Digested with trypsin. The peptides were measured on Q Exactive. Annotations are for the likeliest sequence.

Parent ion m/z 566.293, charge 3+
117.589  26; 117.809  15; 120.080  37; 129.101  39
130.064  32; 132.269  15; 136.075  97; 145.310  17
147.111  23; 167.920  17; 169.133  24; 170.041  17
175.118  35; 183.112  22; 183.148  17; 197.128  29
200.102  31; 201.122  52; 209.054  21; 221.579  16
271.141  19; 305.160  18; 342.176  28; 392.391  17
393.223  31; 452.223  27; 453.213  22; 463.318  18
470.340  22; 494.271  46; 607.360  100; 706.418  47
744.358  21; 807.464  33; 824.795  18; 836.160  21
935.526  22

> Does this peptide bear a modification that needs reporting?
No, none to report.

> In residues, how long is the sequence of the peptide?
Its length is 15 residues.

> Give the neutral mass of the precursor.
Using (m/z − 1.00728) × 3, the mass is 1695.857 Da.

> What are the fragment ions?
175.118 [y1 +R]; 393.223 [y3 +AF]; 494.271 [y4 +T]; 607.360 [y5 +L]; 706.418 [y6 +V]; 807.464 [y7 +T]; 935.526 [y8 +Q]; 200.102 [b2 +QA]; 271.141 [b3 +A]; 342.176 [b4 +A]; 305.160 [y2-NH3]; 452.223 [b5-H2O]; 453.213 [b5-NH3]; 183.112 [int TV-H2O]; 201.122 [int TV]; 120.080 [imm F]; 136.075 [imm Y]

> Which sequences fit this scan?
- QAAAQYEQTVLTAFR (very high)

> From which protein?
RND efflux system, outer membrane factor lipoprotein (ttgC, A0A0K2G6B8), residues 368 to 382.

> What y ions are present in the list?
y1, y3, y4, y5, y6, y7 and y8.